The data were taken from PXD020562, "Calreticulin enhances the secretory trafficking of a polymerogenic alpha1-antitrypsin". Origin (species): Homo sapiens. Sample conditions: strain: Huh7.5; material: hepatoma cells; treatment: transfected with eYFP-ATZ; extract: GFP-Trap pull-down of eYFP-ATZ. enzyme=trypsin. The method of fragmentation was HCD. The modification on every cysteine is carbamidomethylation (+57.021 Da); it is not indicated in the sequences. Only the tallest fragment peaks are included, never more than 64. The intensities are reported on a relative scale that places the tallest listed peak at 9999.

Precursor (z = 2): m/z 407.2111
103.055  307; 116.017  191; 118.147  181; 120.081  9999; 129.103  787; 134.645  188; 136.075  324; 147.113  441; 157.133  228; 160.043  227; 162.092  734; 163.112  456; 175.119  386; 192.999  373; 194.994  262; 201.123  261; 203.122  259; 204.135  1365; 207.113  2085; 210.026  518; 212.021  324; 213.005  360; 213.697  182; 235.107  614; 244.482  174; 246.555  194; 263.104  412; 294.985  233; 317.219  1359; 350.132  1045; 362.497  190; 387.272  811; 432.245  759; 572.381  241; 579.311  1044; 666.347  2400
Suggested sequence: FSFDLGK [99%]
PTMs: none; Formula: C39H56N8O11; Monoisotopic mass: 812.4069 Da; Share of listed intensity explained: 71%; Organism: Homo sapiens; Order not fixed by the main ion series: none
Annotated peaks:
120.081: imm. F
129.103: y1-H2O
147.113: y1
204.135: y2
207.113: a2
235.107: b2
263.104: int(FD)
317.219: y3
432.245: y4
579.311: y5
666.347: y6